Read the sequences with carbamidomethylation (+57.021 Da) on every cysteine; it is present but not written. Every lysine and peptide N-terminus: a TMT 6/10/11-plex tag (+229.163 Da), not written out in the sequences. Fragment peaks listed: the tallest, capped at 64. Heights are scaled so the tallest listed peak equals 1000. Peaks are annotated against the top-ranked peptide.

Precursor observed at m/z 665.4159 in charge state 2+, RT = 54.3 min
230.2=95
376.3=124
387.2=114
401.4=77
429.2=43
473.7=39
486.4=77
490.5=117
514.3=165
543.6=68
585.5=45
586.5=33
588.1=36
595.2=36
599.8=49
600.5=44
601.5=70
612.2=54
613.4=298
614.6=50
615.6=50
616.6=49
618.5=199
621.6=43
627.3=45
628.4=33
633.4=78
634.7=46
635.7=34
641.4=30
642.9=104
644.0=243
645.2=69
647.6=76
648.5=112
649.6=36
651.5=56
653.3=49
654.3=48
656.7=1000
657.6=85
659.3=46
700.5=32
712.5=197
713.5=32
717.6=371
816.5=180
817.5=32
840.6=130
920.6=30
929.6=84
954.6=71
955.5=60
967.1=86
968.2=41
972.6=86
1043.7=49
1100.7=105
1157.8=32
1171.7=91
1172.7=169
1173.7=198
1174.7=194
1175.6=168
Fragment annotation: 376.3 -> y1 +K | 490.5 -> y2 +N | 618.5 -> y3 +Q | 717.6 -> y4 +V | 816.5 -> y5 +V | 929.6 -> y6 +L | 1043.7 -> y7 +N | 401.4 -> b2 +GN | 514.3 -> b3 +L | 613.4 -> b4 +V | 712.5 -> b5 +V | 840.6 -> b6 +Q | 954.6 -> b7 +N | 600.5 -> y3-H2O | 601.5 -> y3-NH3 | 700.5 -> y4-NH3 | 486.4 -> a3 | 585.5 -> a4 | 656.7 -> p-H2O^2 | 614.6 -> b4+i | 713.5 -> b5+i | 817.5 -> y5+i
Candidates, best first: {"GNLVVQNK": 0.99}
Chemical formula: C53[13C]8H106N14[15N]2O16 | Bond coverage: 7 of 7 | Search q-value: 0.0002 | Protein match: Protein timeless homolog (TIMELESS, Q9UNS1) | Organism: Homo sapiens | Neutral mass: 1328.817 Da | Residues whose order the peaks leave open: none

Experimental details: Organism(s): Homo sapiens. The protein sample was treated with trypsin for digestion. Setup: Orbitrap Fusion Lumos, CID. MS2 resolution: low (0.5 m/z tolerance).